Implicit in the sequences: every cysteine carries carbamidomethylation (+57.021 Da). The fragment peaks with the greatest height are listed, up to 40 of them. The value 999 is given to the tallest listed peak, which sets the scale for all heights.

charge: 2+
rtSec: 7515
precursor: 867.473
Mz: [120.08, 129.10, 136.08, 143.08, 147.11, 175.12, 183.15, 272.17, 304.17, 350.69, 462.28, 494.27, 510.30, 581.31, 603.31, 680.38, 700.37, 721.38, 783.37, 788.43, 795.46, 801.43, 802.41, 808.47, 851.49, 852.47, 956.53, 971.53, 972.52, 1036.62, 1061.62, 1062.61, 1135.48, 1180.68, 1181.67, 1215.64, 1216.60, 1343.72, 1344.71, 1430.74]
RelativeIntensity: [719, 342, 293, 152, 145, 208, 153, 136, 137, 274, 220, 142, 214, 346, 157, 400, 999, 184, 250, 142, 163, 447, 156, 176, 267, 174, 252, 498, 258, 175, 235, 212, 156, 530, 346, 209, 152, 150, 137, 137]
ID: GVFSYGSGLAATLYSLK
Reliability: 90%
Modifications: none
Formula: C81H124N18O24
Theoretical neutral mass: 1732.9036 Da
Species: Homo sapiens
Neutral mass: 1732.931 Da
Matched peaks: 120.08: Imm-F; 1180.68: y12; 129.10: a2; 136.08: Imm-Y; 510.30: y4; 1036.62: y10; 795.46: y7; 1343.72: y13; 147.11: y1; 304.17: b3; 1430.74: y14

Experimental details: Source species: Homo sapiens. Protease used: trypsin. Spectra were acquired by HCD fragmentation; the instrument was Q Exactive.